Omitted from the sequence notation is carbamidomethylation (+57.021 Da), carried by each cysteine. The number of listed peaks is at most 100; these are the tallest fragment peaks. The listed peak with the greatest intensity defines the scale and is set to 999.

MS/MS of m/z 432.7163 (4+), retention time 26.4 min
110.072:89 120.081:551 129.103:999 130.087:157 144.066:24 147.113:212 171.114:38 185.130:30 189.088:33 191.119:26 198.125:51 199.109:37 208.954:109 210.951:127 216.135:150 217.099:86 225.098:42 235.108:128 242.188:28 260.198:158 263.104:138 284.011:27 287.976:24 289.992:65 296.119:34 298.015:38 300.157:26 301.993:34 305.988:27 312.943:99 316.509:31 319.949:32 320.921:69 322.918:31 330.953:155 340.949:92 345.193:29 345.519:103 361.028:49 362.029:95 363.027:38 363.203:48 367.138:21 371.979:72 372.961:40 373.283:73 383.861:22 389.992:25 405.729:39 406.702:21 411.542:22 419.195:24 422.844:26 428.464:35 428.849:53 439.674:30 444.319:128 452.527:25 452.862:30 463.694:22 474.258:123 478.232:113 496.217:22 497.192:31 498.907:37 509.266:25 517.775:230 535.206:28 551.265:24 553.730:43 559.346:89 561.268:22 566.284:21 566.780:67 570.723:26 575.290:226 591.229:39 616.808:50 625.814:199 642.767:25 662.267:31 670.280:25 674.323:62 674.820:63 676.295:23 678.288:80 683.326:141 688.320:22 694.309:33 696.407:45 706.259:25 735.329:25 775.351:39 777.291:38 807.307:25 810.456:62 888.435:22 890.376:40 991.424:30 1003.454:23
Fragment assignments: 147.113 -> y1 +K; 260.198 -> y2 +L; 373.283 -> y3 +L; 444.319 -> y4 +A; 559.346 -> y5 +D; 696.407 -> y6 +H; 810.456 -> y7 +N; 405.729 -> y7^2; 474.258 -> y8^2 +H; 316.509 -> y8^3; 517.775 -> y9^2 +S; 345.519 -> y9^3; 575.290 -> y10^2 +N[Deamidated]; 383.861 -> y10^3; 625.814 -> y11^2 +T; 683.326 -> y12^2 +D; 216.135 -> b2 +SK; 363.203 -> b3 +F; 478.232 -> b4 +D; 694.309 -> b6 +TN[Deamidated]; 642.767 -> b11^2; 428.849 -> b11^3; 678.288 -> b12^2 +A; 452.527 -> b12^3; 129.103 -> y1-H2O; 130.087 -> y1-NH3; 242.188 -> y2-H2O; 509.266 -> y9-NH3^2; 566.284 -> y10-H2O^2; 566.780 -> y10-NH3^2; 616.808 -> y11-H2O^2; 674.323 -> y12-H2O^2; 674.820 -> y12-NH3^2; 198.125 -> b2-H2O; 199.109 -> b2-NH3; 345.193 -> b3-H2O; 561.268 -> b5-H2O; 676.295 -> b6-H2O; 428.464 -> parent-NH3^4; 185.130 -> internal AL; 225.098 -> internal SH; 235.108 -> internal FD-CO; 263.104 -> internal FD; 300.157 -> internal DAL; 367.138 -> internal NHD; 110.072 -> H immonium; 120.081 -> F immonium; 452.862 -> b12^3 13C
Candidate: SKFDTN[Deamidated]SHNHDALLK
Estimated probability: 99%
Other candidates: none close
Modified residues: deamidation on N6 | Elemental formula: C74H114N22O26 | Theoretical neutral mass: 1726.8275 Da | Order not shown by the fragments: S1-K2

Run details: Species of origin: Homo sapiens. These are HCD spectra.